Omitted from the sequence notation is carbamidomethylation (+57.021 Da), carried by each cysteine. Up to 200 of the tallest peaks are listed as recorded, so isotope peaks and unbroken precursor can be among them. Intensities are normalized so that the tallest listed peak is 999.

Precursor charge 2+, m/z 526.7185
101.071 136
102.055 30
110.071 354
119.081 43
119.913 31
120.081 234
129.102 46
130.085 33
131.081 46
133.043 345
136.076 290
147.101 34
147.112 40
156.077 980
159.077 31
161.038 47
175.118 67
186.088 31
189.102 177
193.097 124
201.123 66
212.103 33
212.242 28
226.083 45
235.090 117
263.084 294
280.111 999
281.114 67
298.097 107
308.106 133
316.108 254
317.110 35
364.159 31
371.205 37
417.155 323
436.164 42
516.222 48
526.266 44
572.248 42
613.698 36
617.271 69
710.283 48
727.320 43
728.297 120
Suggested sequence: CFQTVTCH (confidence 99%)
Mods: only the fixed ones
Calculated monoisotopic mass: 1051.4215 Da
Share of listed intensity explained: 71%
Cleavages seen: 6 of 7
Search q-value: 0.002
Precursor neutral mass: 1051.422 Da
Peptide ends: one end was not made by the enzyme
What each peak is: 280.11: a2+; 156.08: y1+; 110.07: imm. H; 133.04: a1+; 417.16: y3+; 316.11: y2+; 120.08: imm. F; 101.07: imm. Q; 308.11: b2+; 728.30: y6-NH3+; 298.10: y2-H2O+; 617.27: y5+; 281.11: a2+ isotope; 201.12: TV internal; 516.22: y4+; 727.32: y6-H2O+; 436.16: b3+; 317.11: y2+ isotope; 364.16: y6-H2O++

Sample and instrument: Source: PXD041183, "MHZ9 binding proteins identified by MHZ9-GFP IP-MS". organism=Oryza sativa. Conditions of this sample: material: etiolated seedlings; treatment: ethylene; dose: 10 μL/L; time: 8 h ethylene, 2-day-old seedlings; extract: GFP-Trap immunoprecipitation. Protein cleavage by trypsin. Mass spectrometer used: Q Exactive.